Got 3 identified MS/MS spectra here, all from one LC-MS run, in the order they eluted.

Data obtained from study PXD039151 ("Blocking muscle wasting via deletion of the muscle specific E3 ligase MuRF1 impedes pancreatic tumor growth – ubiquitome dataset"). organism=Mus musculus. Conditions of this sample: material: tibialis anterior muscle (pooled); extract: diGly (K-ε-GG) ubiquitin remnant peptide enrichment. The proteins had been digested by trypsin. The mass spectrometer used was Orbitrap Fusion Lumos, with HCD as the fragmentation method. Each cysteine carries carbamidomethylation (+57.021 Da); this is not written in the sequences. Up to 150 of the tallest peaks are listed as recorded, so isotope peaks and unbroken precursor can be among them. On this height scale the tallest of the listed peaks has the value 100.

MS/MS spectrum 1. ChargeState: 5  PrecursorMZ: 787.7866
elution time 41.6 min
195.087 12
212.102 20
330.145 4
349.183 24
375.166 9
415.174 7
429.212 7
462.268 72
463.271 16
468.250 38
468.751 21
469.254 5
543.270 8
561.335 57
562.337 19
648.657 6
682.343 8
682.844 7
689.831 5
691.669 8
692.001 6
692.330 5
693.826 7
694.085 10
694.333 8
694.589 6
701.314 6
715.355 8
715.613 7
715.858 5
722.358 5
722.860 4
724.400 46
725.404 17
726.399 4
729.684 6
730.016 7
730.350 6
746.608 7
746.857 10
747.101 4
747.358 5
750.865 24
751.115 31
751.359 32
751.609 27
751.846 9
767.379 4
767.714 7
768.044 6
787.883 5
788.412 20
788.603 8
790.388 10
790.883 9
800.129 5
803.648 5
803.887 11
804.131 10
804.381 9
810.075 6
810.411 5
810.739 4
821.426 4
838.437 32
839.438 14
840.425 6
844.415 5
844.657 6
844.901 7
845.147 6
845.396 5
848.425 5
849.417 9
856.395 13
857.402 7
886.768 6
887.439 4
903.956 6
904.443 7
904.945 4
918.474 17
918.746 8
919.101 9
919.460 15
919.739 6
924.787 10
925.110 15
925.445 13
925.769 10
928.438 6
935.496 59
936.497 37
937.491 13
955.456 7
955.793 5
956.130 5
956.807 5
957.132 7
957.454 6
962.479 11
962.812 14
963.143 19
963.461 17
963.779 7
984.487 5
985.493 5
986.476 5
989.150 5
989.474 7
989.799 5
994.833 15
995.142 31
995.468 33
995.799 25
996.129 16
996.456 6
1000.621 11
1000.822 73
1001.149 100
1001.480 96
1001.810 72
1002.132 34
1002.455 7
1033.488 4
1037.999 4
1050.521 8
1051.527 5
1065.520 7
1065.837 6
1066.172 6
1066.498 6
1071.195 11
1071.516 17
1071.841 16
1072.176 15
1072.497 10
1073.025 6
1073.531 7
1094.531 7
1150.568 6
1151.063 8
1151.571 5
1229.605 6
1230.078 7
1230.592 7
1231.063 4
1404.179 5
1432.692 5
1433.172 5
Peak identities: 195.087 (b2) | 212.102 (int(PN)) | 349.183 (y3) | 375.166 (int(PNY)) | 415.174 (b4) | 462.268 (y4) | 463.271 (y4 isotope) | 468.250 (y8^2+) | 468.751 (y8^2+ isotope) | 469.254 (y8^2+ 2nd isotope) | 543.270 (b5) | 561.335 (y5) | 562.337 (y5 isotope) | 648.657 (b16^3+) | 682.343 (b11^2+) | 682.844 (b11^2+ isotope) | 691.669 (b17^3+) | 692.001 (b17^3+ isotope) | 692.330 (b17^3+ 2nd isotope) | 724.400 (y6) | 725.404 (y6 isotope) | 729.684 (b18^3+) | 730.016 (b18^3+ isotope) | 730.350 (b18^3+ 2nd isotope) | 767.379 (b19^3+) | 767.714 (b19^3+ isotope) | 768.044 (b19^3+ 2nd isotope) | 790.388 (b13^2+) | 790.883 (b13^2+ isotope) | 810.075 (b20^3+) | 810.411 (b20^3+ isotope) | 810.739 (b20^3+ 2nd isotope) | 821.426 (y7-NH3) | 838.437 (y7) | 839.438 (y7 isotope) | 856.395 (b8) | 857.402 (b8 isotope) | 903.956 (b15^2+) | 918.474 (y8-NH3) | 924.787 (b24^3+) | 935.496 (y8) | 936.497 (y8 isotope) | 962.479 (b25^3+) | 962.812 (b25^3+ isotope) | 963.143 (b25^3+ 2nd isotope) | 963.461 (b16-H2O^2+) | 984.487 (b9) | 985.493 (b9 isotope) | 1000.822 (b26^3+) | 1001.149 (b26^3+ isotope) | 1001.480 (b26^3+ 2nd isotope) | 1001.810 (b26^3+ 3rd isotope) | 1033.488 (y9-NH3) | 1050.521 (y9) | 1051.527 (y9 isotope) | 1065.520 (y27^3+) | 1071.195 (b28^3+) | 1150.568 (b19^2+) | 1151.063 (b19^2+ isotope) | 1151.571 (b19^2+ 2nd isotope) | 1432.692 (y13-H2O)
Proposed peptide: HGGYKPTDKHK[GG]TDLNHENLKGGDDLDPNYVLSSR
Confidence in the match: probable, 85%
Other candidates: HGGYKPTDK[GG]HKTDLNHENLKGGDDLDPNYVLSSR (unlikely, 15%)
The peaks do not settle the modification site.
Calculated mass: 3933.8994 Da | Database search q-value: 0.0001 | Observed mass: 3933.897 Da | Order not shown by the fragments: H1-G2, G3-Y4, P6-T7, H10-K11, T12-D13, L14-N15, G21-D24, S32-R34

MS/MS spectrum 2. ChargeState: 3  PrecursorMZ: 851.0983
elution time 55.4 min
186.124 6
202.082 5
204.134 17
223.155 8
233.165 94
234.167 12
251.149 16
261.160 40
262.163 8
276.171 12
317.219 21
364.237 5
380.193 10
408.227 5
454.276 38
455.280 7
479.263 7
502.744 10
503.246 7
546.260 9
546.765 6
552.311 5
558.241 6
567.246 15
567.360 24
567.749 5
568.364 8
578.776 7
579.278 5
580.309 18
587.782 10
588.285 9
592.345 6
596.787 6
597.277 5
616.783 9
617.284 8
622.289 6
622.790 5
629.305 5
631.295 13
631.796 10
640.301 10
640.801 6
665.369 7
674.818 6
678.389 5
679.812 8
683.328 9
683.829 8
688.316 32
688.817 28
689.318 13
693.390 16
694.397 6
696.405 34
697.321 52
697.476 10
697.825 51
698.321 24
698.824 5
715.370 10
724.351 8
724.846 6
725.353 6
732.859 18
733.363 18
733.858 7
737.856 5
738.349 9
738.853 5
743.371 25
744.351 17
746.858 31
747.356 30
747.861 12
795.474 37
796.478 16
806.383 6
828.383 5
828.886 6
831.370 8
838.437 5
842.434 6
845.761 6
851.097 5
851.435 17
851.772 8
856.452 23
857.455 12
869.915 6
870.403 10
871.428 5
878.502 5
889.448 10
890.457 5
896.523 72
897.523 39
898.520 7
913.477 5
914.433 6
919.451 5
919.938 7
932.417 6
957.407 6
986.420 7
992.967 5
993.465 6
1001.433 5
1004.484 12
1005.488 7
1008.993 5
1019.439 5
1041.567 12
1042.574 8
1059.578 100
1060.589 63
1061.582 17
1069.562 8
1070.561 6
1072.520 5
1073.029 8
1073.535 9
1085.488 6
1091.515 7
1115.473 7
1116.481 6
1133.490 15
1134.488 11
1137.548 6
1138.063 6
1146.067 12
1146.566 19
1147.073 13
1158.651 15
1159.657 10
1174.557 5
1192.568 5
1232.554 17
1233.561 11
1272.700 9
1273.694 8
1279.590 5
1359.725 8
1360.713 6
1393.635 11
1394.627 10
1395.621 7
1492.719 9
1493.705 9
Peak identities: 186.124 (y2-H2O) | 202.082 (int(SN)) | 204.134 (y2) | 223.155 (int(LH-CO)) | 233.165 (a2) | 234.167 (a2 isotope) | 251.149 (int(LH)) | 261.160 (b2) | 262.163 (b2 isotope) | 276.171 (int(FK)) | 317.219 (y3) | 364.237 (int(LHI)) | 380.193 (int(ELH)) | 408.227 (b3) | 454.276 (y4) | 455.280 (y4 isotope) | 479.263 (int(VELH)) | 502.744 (b8^2+) | 503.246 (b8^2+ isotope) | 546.260 (b9^2+) | 546.765 (b9^2+ isotope) | 567.360 (y5) | 568.364 (y5 isotope) | 587.782 (b10-H2O^2+) | 588.285 (b10-H2O^2+ isotope) | 596.787 (b10^2+) | 631.295 (b11-H2O^2+) | 631.796 (b11-H2O^2+ isotope) | 640.301 (b11^2+) | 640.801 (b11^2+ isotope) | 665.369 (b5) | 678.389 (y6-H2O) | 688.316 (b12-H2O^2+) | 688.817 (b12-H2O^2+ isotope) | 689.318 (b12-H2O^2+ 2nd isotope) | 696.405 (y6) | 697.321 (b12^2+) | 697.825 (b12^2+ isotope) | 698.321 (b12^2+ 2nd isotope) | 698.824 (b12^2+ 3rd isotope) | 737.856 (b13-H2O^2+) | 738.349 (b13-NH3^2+) | 738.853 (b13-NH3^2+ isotope) | 746.858 (b13^2+) | 747.356 (b13^2+ isotope) | 747.861 (b13^2+ 2nd isotope) | 795.474 (y7) | 796.478 (y7 isotope) | 828.383 (b14^2+) | 828.886 (b14^2+ isotope) | 851.097 (p^3+) | 869.915 (b15-H2O^2+) | 870.403 (b15-NH3^2+) | 878.502 (y8-H2O) | 889.448 (b7) | 890.457 (b7 isotope) | 896.523 (y8) | 897.523 (y8 isotope) | 898.520 (y8 2nd isotope) | 919.451 (b16-H2O^2+) | 919.938 (b16-NH3^2+) | 992.967 (b17^2+) | 993.465 (b17^2+ isotope) | 1004.484 (b8) | 1005.488 (b8 isotope) | 1041.567 (y9-H2O) | 1042.574 (y9-H2O isotope) | 1059.578 (y9) | 1060.589 (y9 isotope) | 1072.520 (y19^2+) | 1073.029 (y19^2+ isotope) | 1073.535 (y19^2+ 2nd isotope) | 1091.515 (b9) | 1137.548 (y20-NH3^2+) | 1146.067 (y20^2+) | 1146.566 (y20^2+ isotope) | 1147.073 (y20^2+ 2nd isotope) | 1158.651 (y10) | 1159.657 (y10 isotope) | 1174.557 (b10-H2O) | 1192.568 (b10) | 1272.700 (y11) | 1273.694 (y11 isotope) | 1279.590 (b11) | 1359.725 (y12) | 1393.635 (b12) | 1394.627 (b12 isotope) | 1395.621 (b12 2nd isotope) | 1492.719 (b13)
Proposed peptide: FIFKESHDSTSNVYTVELHIGK
Confidence in the match: confident, 99%
Other candidates: none found
Calculated mass: 2550.2755 Da | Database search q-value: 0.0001 | Observed mass: 2550.273 Da | Order not shown by the fragments: F1-I2, K4-E5, S6-H7, G21-K22

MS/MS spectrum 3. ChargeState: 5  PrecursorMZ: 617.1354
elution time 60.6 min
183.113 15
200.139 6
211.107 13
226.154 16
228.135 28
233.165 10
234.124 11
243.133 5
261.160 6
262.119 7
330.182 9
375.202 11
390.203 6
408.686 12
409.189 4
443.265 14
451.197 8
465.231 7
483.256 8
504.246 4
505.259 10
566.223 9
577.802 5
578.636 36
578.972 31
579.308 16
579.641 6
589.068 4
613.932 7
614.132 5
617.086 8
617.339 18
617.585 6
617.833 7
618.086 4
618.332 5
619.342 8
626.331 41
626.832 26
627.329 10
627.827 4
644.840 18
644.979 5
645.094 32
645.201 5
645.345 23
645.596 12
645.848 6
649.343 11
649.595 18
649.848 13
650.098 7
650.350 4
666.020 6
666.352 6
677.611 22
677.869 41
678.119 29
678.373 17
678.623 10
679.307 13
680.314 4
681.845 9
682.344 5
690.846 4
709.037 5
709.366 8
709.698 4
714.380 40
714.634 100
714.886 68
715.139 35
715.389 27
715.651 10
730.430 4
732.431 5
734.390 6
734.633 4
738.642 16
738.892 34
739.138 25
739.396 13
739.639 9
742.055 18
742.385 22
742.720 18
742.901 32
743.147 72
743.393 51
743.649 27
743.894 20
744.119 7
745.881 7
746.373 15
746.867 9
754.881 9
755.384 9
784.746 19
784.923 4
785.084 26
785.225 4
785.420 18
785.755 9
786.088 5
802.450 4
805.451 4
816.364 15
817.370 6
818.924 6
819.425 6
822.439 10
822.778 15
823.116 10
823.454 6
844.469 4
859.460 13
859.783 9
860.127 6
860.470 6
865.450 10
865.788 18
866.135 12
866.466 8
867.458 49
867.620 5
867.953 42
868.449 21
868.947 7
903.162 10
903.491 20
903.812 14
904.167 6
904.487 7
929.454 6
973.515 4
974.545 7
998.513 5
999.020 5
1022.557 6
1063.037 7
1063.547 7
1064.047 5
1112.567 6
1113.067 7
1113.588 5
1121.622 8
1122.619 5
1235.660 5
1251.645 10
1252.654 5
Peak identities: 200.139 (a2) | 211.107 (b2-NH3) | 228.135 (b2) | 375.202 (b3) | 390.203 (int(FLE)) | 408.686 (y7^2+) | 409.189 (y7^2+ isotope) | 451.197 (y4) | 465.231 (y8^2+) | 483.256 (int(PKQE)) | 504.246 (int(NFLE)) | 566.223 (y5) | 577.802 (y10^2+) | 578.636 (y15^3+) | 578.972 (y15^3+ isotope) | 579.308 (y15^3+ 2nd isotope) | 579.641 (y15^3+ 3rd isotope) | 626.331 (y11^2+) | 626.832 (y11^2+ isotope) | 627.329 (y11^2+ 2nd isotope) | 627.827 (y11^2+ 3rd isotope) | 666.020 (y17^3+) | 666.352 (y17^3+ isotope) | 679.307 (y6) | 680.314 (y6 isotope) | 681.845 (y12-H2O^2+) | 682.344 (y12-H2O^2+ isotope) | 690.846 (y12^2+) | 709.037 (y18^3+) | 709.366 (y18^3+ isotope) | 709.698 (y18^3+ 2nd isotope) | 714.886 (b12-NH3^2+) | 715.389 (b12-NH3^2+ isotope) | 742.055 (y19^3+) | 742.385 (y19^3+ isotope) | 742.720 (y19^3+ 2nd isotope) | 745.881 (y13-H2O^2+) | 746.373 (y13-NH3^2+) | 754.881 (y13^2+) | 755.384 (y13^2+ isotope) | 784.746 (y20^3+) | 785.084 (y20^3+ isotope) | 785.420 (y20^3+ 2nd isotope) | 785.755 (y20^3+ 3rd isotope) | 816.364 (y7) | 817.370 (y7 isotope) | 818.924 (y14^2+) | 819.425 (y14^2+ isotope) | 822.439 (y21^3+) | 822.778 (y21^3+ isotope) | 823.116 (y21^3+ 2nd isotope) | 823.454 (y21^3+ 3rd isotope) | 865.450 (y22^3+) | 865.788 (y22^3+ isotope) | 867.458 (y15^2+) | 867.953 (y15^2+ isotope) | 868.449 (y15^2+ 2nd isotope) | 868.947 (y15^2+ 3rd isotope) | 903.162 (y23^3+) | 903.491 (y23^3+ isotope) | 929.454 (y8) | 998.513 (y17^2+) | 999.020 (y17^2+ isotope) | 1063.037 (y18^2+) | 1063.547 (y18^2+ isotope) | 1064.047 (y18^2+ 2nd isotope) | 1112.567 (y19^2+) | 1113.067 (y19^2+ isotope) | 1251.645 (y11) | 1252.654 (y11 isotope)
Proposed peptide: LNFLEIKVEYVPKQEPPKIHLDCSGK
Confidence in the match: confident, 99%
Other candidates: none found
Calculated mass: 3080.6369 Da | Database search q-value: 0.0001 | Observed mass: 3080.641 Da | Order not shown by the fragments: L1-N2, Y10-V11, P17-K18, C23-K26